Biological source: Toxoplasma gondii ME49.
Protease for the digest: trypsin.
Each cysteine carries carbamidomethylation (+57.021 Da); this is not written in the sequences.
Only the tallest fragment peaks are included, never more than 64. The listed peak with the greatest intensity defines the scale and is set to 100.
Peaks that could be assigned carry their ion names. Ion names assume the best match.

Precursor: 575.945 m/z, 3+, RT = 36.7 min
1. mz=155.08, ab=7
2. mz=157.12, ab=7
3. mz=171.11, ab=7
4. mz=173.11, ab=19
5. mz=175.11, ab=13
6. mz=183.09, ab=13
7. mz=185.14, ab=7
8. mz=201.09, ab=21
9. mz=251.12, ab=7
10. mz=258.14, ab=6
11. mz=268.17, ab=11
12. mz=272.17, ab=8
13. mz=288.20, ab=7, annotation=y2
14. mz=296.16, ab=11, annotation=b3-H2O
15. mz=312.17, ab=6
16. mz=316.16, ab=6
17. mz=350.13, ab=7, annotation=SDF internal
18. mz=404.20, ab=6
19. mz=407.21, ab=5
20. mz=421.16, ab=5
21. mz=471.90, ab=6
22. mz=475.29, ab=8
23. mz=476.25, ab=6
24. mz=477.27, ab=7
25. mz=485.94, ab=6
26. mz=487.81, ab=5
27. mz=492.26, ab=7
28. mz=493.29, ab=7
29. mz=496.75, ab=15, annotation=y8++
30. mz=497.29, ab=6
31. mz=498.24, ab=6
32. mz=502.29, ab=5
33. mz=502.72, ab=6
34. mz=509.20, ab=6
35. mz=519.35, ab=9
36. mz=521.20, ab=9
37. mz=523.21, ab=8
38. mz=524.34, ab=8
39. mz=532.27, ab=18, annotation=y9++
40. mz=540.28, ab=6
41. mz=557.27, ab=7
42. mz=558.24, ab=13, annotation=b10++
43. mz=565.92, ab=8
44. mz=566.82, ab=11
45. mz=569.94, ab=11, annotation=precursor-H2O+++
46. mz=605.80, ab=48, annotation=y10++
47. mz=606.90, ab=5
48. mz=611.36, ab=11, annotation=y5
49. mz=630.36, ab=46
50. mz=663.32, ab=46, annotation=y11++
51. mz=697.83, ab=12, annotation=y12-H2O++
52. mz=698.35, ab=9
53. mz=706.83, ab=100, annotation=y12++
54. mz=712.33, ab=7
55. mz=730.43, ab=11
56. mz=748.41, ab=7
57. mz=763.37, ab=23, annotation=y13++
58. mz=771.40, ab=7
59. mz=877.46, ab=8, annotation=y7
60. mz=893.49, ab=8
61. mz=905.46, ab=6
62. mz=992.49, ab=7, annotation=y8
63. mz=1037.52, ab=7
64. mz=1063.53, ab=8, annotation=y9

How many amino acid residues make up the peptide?
A total of 15 residues.

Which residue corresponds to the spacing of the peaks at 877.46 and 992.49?
The match is aspartate (D): gap 115.03, residue mass 115.03.

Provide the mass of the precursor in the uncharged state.
From (m/z − 1.00728) × 3 we get 1724.813 Da.

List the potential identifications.
1) EAISDFADEHSHVLR (very high)

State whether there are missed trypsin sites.
None were missed.

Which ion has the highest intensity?
The peak at m/z 706.83 belongs to y12++, i.e. the last 12 residues (SDFADEHSHVLR), charge 2+.